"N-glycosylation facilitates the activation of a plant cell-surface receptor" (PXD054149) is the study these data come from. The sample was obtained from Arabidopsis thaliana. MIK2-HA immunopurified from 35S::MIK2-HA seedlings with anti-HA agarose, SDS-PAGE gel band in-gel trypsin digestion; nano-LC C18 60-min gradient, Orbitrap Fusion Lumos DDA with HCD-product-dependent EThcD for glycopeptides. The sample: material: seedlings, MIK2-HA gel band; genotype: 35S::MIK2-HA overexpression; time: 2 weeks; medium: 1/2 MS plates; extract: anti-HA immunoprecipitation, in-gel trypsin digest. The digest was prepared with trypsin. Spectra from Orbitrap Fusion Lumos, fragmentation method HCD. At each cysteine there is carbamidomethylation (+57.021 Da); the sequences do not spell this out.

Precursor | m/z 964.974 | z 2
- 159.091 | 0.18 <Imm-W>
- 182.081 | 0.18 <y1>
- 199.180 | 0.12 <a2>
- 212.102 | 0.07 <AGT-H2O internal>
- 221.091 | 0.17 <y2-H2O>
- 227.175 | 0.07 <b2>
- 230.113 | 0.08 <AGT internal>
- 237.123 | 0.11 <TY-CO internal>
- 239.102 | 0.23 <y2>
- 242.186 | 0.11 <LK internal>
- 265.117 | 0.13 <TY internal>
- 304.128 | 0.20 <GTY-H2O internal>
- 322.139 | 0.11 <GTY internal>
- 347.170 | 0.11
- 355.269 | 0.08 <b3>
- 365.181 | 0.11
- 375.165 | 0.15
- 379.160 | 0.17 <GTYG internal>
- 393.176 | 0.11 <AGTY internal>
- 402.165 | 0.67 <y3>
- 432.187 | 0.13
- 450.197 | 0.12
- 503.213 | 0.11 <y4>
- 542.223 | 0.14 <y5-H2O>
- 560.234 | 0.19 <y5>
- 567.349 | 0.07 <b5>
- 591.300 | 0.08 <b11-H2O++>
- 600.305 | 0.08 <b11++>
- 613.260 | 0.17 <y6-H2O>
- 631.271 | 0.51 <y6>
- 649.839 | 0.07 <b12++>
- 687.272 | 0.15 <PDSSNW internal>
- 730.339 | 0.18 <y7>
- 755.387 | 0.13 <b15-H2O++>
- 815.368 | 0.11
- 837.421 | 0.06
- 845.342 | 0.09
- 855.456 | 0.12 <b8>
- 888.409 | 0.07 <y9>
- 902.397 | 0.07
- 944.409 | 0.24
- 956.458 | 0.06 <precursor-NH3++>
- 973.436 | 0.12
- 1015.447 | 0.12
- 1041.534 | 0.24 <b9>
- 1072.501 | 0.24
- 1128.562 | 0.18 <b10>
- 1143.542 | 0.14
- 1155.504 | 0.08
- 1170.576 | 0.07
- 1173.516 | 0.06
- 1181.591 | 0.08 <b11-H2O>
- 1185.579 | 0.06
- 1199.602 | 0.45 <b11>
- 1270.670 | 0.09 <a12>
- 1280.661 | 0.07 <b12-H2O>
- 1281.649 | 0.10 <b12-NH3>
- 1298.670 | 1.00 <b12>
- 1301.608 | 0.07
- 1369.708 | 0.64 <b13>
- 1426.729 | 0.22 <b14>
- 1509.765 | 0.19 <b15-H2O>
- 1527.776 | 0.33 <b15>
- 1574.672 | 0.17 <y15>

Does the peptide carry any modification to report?
Nope.

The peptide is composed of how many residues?
It has 18 residues.

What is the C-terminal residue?
Y = tyrosine.

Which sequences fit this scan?
LLKPDSSNWSAVAGTYGY
Probability correct: 99%

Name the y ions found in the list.
y1, y2, y3, y4, y5, y6, y7, y9 and y15.

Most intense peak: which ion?
The m/z 1298.670 peak is b12, meaning the first 12 residues (LLKPDSSNWSAV), charge 1+.

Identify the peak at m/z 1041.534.
The peak at m/z 1041.534 belongs to b9, i.e. the first 9 residues (LLKPDSSNW), charge 1+.